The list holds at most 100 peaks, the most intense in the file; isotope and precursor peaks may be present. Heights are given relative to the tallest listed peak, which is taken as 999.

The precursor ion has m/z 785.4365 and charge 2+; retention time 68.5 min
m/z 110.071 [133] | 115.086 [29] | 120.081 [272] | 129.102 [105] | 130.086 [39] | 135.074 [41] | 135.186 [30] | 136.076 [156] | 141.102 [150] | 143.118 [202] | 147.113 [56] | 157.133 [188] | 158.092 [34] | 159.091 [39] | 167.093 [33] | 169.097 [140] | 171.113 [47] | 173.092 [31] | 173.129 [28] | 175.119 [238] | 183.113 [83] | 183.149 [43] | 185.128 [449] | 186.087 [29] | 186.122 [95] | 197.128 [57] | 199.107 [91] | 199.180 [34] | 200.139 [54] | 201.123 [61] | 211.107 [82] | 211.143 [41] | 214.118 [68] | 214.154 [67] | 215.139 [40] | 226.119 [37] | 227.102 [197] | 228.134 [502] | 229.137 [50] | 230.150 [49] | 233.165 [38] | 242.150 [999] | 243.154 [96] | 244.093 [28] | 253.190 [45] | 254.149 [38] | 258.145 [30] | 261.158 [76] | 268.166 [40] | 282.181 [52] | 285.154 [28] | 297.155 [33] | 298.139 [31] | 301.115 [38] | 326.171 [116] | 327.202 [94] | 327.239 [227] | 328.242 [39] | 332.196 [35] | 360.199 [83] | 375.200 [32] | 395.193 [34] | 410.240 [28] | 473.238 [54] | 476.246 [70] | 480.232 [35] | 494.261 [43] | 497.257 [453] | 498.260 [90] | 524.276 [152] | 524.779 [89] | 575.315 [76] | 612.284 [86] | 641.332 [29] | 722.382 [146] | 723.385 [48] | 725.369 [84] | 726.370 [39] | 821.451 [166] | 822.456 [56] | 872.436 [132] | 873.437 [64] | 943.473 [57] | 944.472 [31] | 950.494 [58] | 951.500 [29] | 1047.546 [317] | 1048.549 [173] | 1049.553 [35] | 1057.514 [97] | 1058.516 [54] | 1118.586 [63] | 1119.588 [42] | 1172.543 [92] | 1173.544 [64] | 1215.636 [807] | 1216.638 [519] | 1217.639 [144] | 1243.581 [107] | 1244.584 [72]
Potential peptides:
1. IAGLPAPEVFVTAER (confidence 99%)
Modified residues: none; Calculated mass: 1568.8562 Da; Bond coverage: 12 of 14; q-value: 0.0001; Protein: Hexitol phosphatase A (hxpA, P77625); Residues: 119-133; Stretches of unproven order: I1-A2, A13-E14
Marked peaks: 120.081 is immonium F; 141.102 is int(PA-CO); 143.118 is int(GL-CO); 157.133 is a2; 158.092 is y1-NH3; 169.097 is int(PA); 171.113 is int(GL); 173.092 is int(TA); 173.129 is int(VT-CO); 175.119 is y1; 183.113 is int(VT-H2O); 183.149 is int(LP-CO); 185.128 is b2; 199.107 is int(PE-CO); 201.123 is int(VT); 211.143 is int(LP); 214.154 is a3; 227.102 is int(PE); 242.150 is b3; 243.154 is b3 iso1; 268.166 is int(GLP); 282.181 is int(LPA); 298.139 is int(APE); 326.171 is int(PEV); 375.200 is y3; 395.193 is int(PAPE); 473.238 is int(PEVF); 476.246 is y4; 494.261 is int(PAPEV); 524.276 is y9++; 524.779 is y9++ iso1; 575.315 is y5; 641.332 is int(PAPEVF); 722.382 is y6; 723.385 is y6 iso1; 821.451 is y7; 822.456 is y7 iso1; 950.494 is y8; 951.500 is y8 iso1; 1047.546 is y9; 1048.549 is y9 iso1; 1049.553 is y9 iso2; 1118.586 is y10; 1119.588 is y10 iso1; 1215.636 is y11; 1216.638 is y11 iso1; 1217.639 is y11 iso2

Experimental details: The sample was prepared from Escherichia coli. Enzyme: trypsin. Recorded with HCD fragmentation (instrument: Q Exactive).